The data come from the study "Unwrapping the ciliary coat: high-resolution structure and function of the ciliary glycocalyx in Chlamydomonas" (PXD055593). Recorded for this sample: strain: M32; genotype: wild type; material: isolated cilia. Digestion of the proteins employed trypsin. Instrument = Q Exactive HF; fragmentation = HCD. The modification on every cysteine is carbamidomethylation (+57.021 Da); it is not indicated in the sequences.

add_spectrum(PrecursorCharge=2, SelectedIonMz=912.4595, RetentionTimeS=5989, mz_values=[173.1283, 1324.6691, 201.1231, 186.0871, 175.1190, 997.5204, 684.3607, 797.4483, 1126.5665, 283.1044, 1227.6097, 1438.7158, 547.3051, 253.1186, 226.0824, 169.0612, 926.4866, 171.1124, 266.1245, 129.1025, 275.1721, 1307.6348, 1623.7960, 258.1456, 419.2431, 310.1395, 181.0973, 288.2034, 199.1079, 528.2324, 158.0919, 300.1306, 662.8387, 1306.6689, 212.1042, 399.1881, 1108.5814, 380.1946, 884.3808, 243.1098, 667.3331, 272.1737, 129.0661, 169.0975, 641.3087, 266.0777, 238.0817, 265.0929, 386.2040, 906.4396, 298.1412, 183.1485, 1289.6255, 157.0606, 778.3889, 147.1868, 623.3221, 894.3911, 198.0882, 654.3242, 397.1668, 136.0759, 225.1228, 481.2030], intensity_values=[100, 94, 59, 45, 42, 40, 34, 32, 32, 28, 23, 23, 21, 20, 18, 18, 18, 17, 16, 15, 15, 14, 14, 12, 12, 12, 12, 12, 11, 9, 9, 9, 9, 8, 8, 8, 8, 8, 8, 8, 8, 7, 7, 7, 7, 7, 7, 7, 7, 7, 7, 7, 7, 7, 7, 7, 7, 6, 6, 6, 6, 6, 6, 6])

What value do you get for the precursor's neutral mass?
M = (m/z − 1.00728) × 2 = 1822.904 Da.

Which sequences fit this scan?
SLGQNPTEAELHQMIR
ID confidence: firm

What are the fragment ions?
158.0919 y1-NH3, 171.1124 LG internal, 173.1283 a2, 175.1190 y1, 181.0973 PT-H2O internal, 186.0871 GQ internal, 199.1079 PT internal, 201.1231 b2, 212.1042 NP internal, 243.1098 QN internal, 258.1456 b3, 266.1245 HQ internal, 288.2034 y2, 300.1306 GQN internal, 380.1946 ELH internal, 386.2040 b4, 397.1668 HQM internal, 399.1881 PTEA internal, 419.2431 y3, 528.2324 PTEAE internal, 547.3051 y4, 654.3242 y11-NH3++, 662.8387 y11++, 667.3331 y5-NH3, 684.3607 y5, 797.4483 y6, 926.4866 y7, 997.5204 y8, 1126.5665 y9, 1227.6097 y10, 1306.6689 y11-H2O, 1307.6348 y11-NH3, 1324.6691 y11, 1438.7158 y12, 1623.7960 y14

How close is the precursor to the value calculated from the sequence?
The deviation from the calculated m/z of 912.4571 is +2.7 ppm.